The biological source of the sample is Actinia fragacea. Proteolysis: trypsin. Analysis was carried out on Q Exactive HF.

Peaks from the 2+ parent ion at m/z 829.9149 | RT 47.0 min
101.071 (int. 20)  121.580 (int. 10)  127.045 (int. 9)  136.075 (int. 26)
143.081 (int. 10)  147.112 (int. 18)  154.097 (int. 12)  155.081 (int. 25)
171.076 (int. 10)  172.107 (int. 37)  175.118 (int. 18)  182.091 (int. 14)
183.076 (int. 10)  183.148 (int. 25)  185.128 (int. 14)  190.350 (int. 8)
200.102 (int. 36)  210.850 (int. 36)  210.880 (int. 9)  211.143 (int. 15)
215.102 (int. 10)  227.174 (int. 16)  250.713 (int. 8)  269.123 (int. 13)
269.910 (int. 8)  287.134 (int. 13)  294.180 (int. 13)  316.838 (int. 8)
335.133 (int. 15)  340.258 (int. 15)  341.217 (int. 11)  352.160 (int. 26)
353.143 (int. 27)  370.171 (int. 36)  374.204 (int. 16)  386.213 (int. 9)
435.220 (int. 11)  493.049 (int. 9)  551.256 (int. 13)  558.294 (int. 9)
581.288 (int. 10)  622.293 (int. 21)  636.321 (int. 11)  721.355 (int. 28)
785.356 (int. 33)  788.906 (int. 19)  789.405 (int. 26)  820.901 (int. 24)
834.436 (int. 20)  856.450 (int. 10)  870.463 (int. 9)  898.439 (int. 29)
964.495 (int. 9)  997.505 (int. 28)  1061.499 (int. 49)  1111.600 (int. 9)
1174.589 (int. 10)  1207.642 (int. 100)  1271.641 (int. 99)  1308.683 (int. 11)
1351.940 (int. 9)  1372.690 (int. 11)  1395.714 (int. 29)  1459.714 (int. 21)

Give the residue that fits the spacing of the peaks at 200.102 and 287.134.
Observed 87.032, residue mass 87.032, matched to serine (S).

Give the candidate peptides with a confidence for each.
QASTPIYLYATAGM(ox)R
Assignment confidence: confident

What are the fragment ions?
{"y11-CH4SO": 1207.642, "y11": 1271.641, "y9": 1061.499, "a2": 172.107, "b2": 200.102, "b4-H2O": 370.171, "y7": 785.356, "y13-CH4SO": 1395.714, "y8": 898.439, "y13-H2O^2": 721.355, "y9-CH4SO": 997.505, "imm(Y)": 136.075, "internal-PI-CO": 183.148, "prec-H2O^2": 820.901, "y6": 622.293, "y13": 1459.714, "a1": 101.071, "y8-CH4SO": 834.436, "y1": 175.118, "internal-PIY": 374.204, "internal-PI": 211.143, "b2-H2O": 182.091, "b3-H2O": 269.123, "b3": 287.134, "y5": 551.256, "y12-CH4SO": 1308.683, "y11^2": 636.321, "y12": 1372.690, "b2-NH3": 183.076, "y10": 1174.589, "b8-H2O": 856.450, "b6-NH3": 581.288, "y6-CH4SO": 558.294, "y4-CH4SO": 386.213}